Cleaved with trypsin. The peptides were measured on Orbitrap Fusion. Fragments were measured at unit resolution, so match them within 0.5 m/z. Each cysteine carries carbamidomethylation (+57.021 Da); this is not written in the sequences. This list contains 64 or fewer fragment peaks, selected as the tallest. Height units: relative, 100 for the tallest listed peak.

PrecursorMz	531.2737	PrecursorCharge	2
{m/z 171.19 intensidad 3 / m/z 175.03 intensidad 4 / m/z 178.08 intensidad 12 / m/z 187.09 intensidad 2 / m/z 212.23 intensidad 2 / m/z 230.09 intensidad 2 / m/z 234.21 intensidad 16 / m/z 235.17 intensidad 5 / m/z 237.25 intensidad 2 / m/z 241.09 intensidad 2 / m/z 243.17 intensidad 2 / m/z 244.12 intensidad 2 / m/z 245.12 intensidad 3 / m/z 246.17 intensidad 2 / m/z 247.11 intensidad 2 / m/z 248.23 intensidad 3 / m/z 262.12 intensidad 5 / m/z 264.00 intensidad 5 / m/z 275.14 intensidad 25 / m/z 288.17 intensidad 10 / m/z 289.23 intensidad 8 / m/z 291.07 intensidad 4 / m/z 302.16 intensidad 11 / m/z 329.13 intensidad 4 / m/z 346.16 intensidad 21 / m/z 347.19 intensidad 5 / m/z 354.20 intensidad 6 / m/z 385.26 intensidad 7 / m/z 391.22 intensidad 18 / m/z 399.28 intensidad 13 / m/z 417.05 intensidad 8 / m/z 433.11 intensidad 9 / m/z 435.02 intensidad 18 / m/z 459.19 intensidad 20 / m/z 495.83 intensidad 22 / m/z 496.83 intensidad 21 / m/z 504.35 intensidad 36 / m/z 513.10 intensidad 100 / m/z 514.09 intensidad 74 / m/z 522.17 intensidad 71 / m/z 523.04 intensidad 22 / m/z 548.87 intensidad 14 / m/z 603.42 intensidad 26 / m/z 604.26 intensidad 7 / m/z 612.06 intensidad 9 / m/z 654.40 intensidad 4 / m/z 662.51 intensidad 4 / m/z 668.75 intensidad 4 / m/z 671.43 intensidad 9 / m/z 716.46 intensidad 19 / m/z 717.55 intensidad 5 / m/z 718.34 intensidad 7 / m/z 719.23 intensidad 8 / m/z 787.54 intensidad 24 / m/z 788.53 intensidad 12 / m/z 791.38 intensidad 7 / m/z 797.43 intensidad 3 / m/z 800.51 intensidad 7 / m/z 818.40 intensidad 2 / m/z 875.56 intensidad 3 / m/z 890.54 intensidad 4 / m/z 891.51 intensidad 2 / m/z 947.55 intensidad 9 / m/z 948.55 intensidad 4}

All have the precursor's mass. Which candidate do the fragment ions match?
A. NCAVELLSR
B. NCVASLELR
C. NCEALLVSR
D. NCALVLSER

D, sequence NCALVLSER. Matching the b and y ions to the spectrum gives 9 for A, 6 for B, 7 for C and 12 for D.

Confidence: fairly confident, 95%
Peak assignments:
y1: 175.03
b2: 275.14
y5++: 302.16
b3-NH3: 329.13
b3: 346.16
y3: 391.22
b4: 459.19
y4: 504.35
p-H2O++: 522.17
y5: 603.42
y5 isotope: 604.26
b6-NH3: 654.40
b6: 671.43
y6: 716.46
y6 isotope: 717.55
y7: 787.54
y7 isotope: 788.53
y8: 947.55
y8 isotope: 948.55